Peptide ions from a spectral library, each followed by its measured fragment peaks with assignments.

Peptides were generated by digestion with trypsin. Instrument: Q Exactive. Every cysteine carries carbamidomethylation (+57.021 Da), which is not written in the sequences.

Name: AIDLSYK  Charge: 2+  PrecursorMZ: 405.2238
157.134 / 100 = a2
159.092 / 1
162.017 / 1
175.120 / 2
183.113 / 2 = internal LS-H2O
185.129 / 13 = b2
201.124 / 28 = internal LS
223.108 / 8
229.119 / 18 = internal ID
292.166 / 6 = y2-H2O
298.140 / 16 = internal DLS-H2O
300.156 / 5 = b3
310.176 / 30 = y2
316.151 / 15 = internal DLS
322.188 / 2
333.133 / 1
378.179 / 5
379.198 / 2 = y3-H2O
397.209 / 30 = y3
461.207 / 2
510.294 / 19 = y4
510.365 / 2
525.250 / 7
579.302 / 2
607.308 / 2 = y5-H2O
608.302 / 2
625.321 / 70 = y5
738.406 / 7 = y6
Est. probability: 99%

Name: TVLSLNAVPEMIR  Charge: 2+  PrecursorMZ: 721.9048
155.082 / 7
159.091 / 8
171.113 / 8 = internal AV
173.129 / 96 = a2
175.119 / 38 = y1
185.128 / 8
189.123 / 12
201.124 / 100 = b2
228.134 / 9 = internal LN
243.133 / 10
296.196 / 13 = b3-H2O
314.207 / 12 = b3
344.741 / 10
383.229 / 21 = b4-H2O
386.202 / 11 = internal SLNA
645.340 / 99 = y5
658.284 / 77
744.400 / 36 = y6
815.454 / 33 = y7
929.485 / 85 = y8
939.466 / 13
1042.569 / 32 = y9
1094.446 / 17
1095.480 / 14
1122.447 / 43
1129.610 / 70 = y10
1210.484 / 14
1225.490 / 15
1242.685 / 19 = y11
1253.480 / 32
Est. probability: 99%

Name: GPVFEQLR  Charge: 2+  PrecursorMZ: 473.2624
154.049 / 2
155.070 / 4
155.082 / 69 = b2
157.134 / 9
158.092 / 4 = y1-NH3
169.134 / 10 = internal PV-CO
171.077 / 3
175.119 / 23 = y1
183.112 / 3
185.128 / 5
187.145 / 3
189.087 / 10
197.129 / 3 = internal PV
200.140 / 4
201.123 / 9
215.140 / 2
217.082 / 11
226.156 / 17 = a3
228.134 / 3
244.166 / 4
246.156 / 5
249.122 / 3
254.150 / 13 = b3
258.107 / 3 = internal EQ
288.203 / 3 = y2
416.262 / 11 = y3
502.323 / 4
527.297 / 4 = y4-H2O
531.325 / 3
533.232 / 4
545.305 / 29 = y4
646.319 / 3
661.344 / 4
662.338 / 4
675.325 / 4
692.372 / 100 = y5
791.440 / 44 = y6
Est. probability: 99%